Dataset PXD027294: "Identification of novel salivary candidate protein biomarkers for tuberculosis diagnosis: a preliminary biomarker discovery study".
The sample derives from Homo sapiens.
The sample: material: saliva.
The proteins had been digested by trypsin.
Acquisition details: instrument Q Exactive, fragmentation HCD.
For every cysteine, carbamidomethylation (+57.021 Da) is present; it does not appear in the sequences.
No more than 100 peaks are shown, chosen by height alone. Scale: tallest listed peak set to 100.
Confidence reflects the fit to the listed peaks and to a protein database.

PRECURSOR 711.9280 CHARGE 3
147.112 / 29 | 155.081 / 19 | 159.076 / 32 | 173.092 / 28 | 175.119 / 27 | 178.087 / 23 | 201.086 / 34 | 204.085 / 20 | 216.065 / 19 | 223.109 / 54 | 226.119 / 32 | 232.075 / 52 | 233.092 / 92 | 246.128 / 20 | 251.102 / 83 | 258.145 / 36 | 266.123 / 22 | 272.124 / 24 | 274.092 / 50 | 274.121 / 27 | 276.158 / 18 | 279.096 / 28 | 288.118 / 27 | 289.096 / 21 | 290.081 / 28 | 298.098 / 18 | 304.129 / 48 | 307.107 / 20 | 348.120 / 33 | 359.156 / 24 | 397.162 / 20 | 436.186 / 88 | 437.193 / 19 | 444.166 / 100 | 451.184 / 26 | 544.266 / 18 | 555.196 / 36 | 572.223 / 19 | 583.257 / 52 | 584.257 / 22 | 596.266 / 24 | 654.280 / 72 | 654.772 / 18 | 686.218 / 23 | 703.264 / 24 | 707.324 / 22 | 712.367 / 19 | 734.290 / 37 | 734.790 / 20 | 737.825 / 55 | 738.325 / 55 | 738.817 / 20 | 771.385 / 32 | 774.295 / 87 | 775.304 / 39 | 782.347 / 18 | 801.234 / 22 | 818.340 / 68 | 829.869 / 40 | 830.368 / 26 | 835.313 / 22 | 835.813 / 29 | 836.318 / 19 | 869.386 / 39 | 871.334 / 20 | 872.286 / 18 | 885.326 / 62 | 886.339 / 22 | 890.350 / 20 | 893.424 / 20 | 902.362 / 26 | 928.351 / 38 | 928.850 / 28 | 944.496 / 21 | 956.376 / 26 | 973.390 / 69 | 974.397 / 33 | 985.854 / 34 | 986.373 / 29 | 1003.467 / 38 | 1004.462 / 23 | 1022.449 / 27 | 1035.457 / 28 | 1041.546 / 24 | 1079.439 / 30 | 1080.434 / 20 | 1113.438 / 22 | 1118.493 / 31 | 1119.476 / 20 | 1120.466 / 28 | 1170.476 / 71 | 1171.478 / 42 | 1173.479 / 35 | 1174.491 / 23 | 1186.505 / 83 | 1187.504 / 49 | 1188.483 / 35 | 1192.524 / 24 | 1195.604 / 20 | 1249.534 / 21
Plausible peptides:
1. YS[+27.9949]DASDCHGEDSQAFCEK (70%)
2. YSDAS[+27.9949]DCHGEDSQAFCEK (15%)
3. something unlisted (15%)
The fragments leave the site open.
Explained peaks (first sequence): 147.112 is y1 | 276.158 is y2 | 436.186 is y3 | 583.257 is y4 | 654.280 is y5 | 782.347 is y6 | 869.386 is y7 | 1113.438 is y9 | 1170.476 is y10 | 734.290 is y12^2 | 835.313 is y14^2 | 928.351 is y16^2 | 985.854 is y17^2 | 279.096 is b2 | 258.145 is y2-H2O | 251.102 is a2 | 437.193 is y3+i | 584.257 is y4+i | 734.790 is y12^2+i | 835.813 is y14^2+i | 836.318 is y14^2+2i | 928.850 is y16^2+i | 1171.478 is y10+i